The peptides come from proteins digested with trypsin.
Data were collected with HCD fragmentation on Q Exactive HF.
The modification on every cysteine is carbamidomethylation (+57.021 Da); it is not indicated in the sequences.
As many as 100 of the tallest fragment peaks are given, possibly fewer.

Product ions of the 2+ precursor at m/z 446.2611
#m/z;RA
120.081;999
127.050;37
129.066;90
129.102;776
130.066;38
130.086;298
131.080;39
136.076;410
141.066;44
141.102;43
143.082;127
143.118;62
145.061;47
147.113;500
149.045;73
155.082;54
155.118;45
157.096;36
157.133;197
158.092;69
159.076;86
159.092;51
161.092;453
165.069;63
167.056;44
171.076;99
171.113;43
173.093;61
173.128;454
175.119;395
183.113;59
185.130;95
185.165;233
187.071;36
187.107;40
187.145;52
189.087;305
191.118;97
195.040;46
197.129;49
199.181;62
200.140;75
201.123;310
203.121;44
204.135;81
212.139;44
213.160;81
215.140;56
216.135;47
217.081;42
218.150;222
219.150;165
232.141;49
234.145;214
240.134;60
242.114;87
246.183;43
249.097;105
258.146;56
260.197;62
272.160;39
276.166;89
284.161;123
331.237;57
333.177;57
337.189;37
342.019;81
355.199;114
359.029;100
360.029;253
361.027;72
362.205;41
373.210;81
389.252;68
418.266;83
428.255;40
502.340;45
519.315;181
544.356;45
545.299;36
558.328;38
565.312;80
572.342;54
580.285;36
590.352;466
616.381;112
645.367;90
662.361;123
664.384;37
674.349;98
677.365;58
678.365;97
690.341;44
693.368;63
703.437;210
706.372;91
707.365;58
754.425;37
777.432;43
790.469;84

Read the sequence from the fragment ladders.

For precursor m/z 446.2611 and charge 2+: neutral mass 890.508 Da.

y ions, from the C-terminus, starting at water plus a proton (19.018):
y1 147.113: +128.095 = K
y2 218.150: +71.037 = A
y3 331.237: +113.087 = L/I
y4 418.266: +87.029 = S
y5 519.315: +101.049 = T
y6 590.352: +71.037 = A
y7 703.437: +113.085 = L/I
y8 790.469: +87.032 = S
Going from the last y ion to the whole peptide (MH+): 101.05 = T

Stepping through the b ions from the N-terminus, beginning from a proton (1.007):
b2 189.087: +188.080 = possibly G + M, or S + T (order not shown)
b4 373.210: +184.123 = possibly A + L/I (order not shown)

Sequence matched: TSIATSIAK (theoretical mass 890.507 Da). The steps do not tell L from I, so the letters chosen there are not shown by the ladders.

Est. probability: 0.99
Marked peaks:
y1-H2O: 129.102
y1-NH3: 130.086
y1: 147.113
a2: 161.092
b2-H2O: 171.076
b2: 189.087
y2-H2O: 200.140
y2-NH3: 201.123
y2: 218.150
int SIA: 272.160
b3-H2O: 284.161
y3: 331.237
b4-H2O: 355.199
b4: 373.210
y4: 418.266
y5: 519.315
y6-H2O: 572.342
y6: 590.352
y7: 703.437
y8: 790.469